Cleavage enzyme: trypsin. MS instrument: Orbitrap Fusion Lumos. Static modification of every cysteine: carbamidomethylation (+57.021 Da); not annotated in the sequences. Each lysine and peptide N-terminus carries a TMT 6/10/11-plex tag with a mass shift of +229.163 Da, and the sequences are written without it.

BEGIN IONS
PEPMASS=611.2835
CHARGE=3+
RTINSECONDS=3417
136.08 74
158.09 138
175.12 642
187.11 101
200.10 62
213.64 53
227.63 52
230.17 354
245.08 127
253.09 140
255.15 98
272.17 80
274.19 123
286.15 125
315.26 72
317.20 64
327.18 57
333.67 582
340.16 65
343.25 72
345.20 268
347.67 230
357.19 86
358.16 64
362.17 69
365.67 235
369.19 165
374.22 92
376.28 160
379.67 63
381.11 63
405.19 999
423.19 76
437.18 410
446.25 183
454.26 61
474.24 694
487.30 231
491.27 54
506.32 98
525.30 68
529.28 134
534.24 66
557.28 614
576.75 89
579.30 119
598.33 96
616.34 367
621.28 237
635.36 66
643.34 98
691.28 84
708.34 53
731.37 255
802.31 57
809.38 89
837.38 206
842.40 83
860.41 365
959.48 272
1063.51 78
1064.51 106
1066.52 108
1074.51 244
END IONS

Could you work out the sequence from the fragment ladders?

The uncharged mass of the precursor at m/z 611.2835 (3+) is 1830.829 Da.

We read the y series from the C-terminus, starting from water plus a proton (19.018):
y1 175.12: +156.10 = R
y3 374.22: +199.10 = a gap that may be A + Q (this step gives no order)
y4 487.30: +113.08 = L/I
y5 616.34: +129.04 = E
y6 731.37: +115.03 = D
y7 860.41: +129.04 = E
y8 959.48: +99.07 = V
y9 1074.51: +115.03 = D
From the final y ion to the full peptide (MH+): 757.33 = a gap that this step does not resolve

b series (read from the N-terminus; start 1.007, a proton):
b1 345.20: +344.19 = D with the terminal +229.16
b2 474.24: +129.04 = E
b3 621.28: +147.04 = M(+15.99)

Across the two ladders, b 621.28 to the complement of y 1074.51: 137.05 = H

Combined: DEM[Oxidation]HDVEDEL(199.10 Da)R. These steps give only the mass of each gap. L stands for leucine or isoleucine, which have the same mass.

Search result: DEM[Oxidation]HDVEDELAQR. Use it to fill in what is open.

The gap of 199.10 is AQ, calculated 199.096.
Its calculated mass is 1830.826 Da, and the precursor gives 1830.829.

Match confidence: 0.99
Matched peaks: y1 = 175.12, y3 = 374.22, y4 = 487.30, y5 = 616.34, y6 = 731.37, y7 = 860.41, y8 = 959.48, y9 = 1074.51, b1 = 345.20, b2 = 474.24, b3 = 621.28, b4²⁺ = 379.67, b5²⁺ = 437.18, y1-NH3 = 158.09, y2-NH3 = 286.15, y3-NH3 = 357.19, y5-H2O = 598.33, y7-H2O = 842.40, b3-CH4SO = 557.28, a1 = 317.20, a2 = 446.25, int AQ = 200.10, int ED = 245.08, int HD = 253.09, int DEL = 358.16, tag ion = 230.17